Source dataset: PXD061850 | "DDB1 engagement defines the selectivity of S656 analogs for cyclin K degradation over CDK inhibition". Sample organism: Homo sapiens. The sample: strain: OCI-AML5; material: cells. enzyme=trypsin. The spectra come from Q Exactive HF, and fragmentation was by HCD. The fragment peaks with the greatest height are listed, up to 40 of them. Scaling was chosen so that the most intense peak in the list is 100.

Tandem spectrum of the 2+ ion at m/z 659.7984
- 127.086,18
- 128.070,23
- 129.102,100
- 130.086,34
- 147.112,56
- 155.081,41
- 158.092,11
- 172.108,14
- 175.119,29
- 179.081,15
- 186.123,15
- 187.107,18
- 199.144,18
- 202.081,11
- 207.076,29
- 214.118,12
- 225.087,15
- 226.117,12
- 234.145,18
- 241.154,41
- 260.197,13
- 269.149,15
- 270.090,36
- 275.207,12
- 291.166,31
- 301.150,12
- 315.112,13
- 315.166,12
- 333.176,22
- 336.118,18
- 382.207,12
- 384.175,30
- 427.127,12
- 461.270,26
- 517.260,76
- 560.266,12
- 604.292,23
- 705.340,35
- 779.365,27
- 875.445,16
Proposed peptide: (+26.02)-QC(+57.02)EGITSPEGSK
Chance of being right: 90%
Mass error: -3.7 ppm
Explained intensity: 48%
Bond coverage: 9 of 11
Observed mass: 1317.582 Da
Assigned peaks:
m/z 147.112: y1
m/z 234.145: y2
m/z 291.166: y3
m/z 517.260: y5
m/z 604.292: y6
m/z 705.340: y7
m/z 875.445: y9
m/z 155.081: b1
m/z 315.112: b2
m/z 129.102: y1-H2O
m/z 130.086: y1-NH3
m/z 427.127: b3-NH3
m/z 127.086: a1